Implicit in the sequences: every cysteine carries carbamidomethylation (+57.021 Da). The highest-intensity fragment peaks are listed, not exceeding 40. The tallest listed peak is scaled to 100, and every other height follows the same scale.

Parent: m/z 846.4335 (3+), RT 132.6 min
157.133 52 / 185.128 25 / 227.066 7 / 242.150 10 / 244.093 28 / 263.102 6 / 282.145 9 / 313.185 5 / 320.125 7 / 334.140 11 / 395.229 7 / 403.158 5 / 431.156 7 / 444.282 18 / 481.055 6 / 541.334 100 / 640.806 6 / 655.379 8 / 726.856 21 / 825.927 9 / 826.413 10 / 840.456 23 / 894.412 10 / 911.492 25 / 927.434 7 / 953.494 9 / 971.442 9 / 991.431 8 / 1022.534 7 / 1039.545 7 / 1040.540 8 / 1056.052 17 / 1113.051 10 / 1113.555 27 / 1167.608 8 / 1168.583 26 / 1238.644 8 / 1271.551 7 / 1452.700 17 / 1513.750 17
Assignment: ALQDGFLAAHFQAQQAGQNPPSIK [99%]
Molecular formula: C113H173N33O34 | Calculated mass: 2536.2823 Da | Intensity explained: 70% | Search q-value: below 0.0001 | Neutral mass: 2536.279 Da | Residues whose order the peaks leave open: A1-L2, D4-F6, L7-A9, F11-Q12, G17-Q18, P21-K24
Ions assigned: 157.133 = a2 | 185.128 = b2 | 242.150 = internal LQ | 244.093 = internal QD | 282.145 = internal PPS | 313.185 = b3 | 320.125 = internal DGF | 395.229 = internal PPSI | 444.282 = y4 | 541.334 = y5 | 655.379 = y6 | 825.927 = y15++ | 840.456 = y8 | 911.492 = y9 | 953.494 = y18++ | 1022.534 = y10-NH3 | 1039.545 = y10 | 1040.540 = y10 13C | 1113.051 = y21++ | 1167.608 = y11 | 1168.583 = y22-NH3++ | 1238.644 = y12 | 1513.750 = y14

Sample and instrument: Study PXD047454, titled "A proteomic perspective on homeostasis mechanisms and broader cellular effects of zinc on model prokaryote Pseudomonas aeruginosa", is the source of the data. The sample was sourced from Pseudomonas aeruginosa PAO1. Proteins were subjected to digestion with trypsin. Spectra from Q Exactive.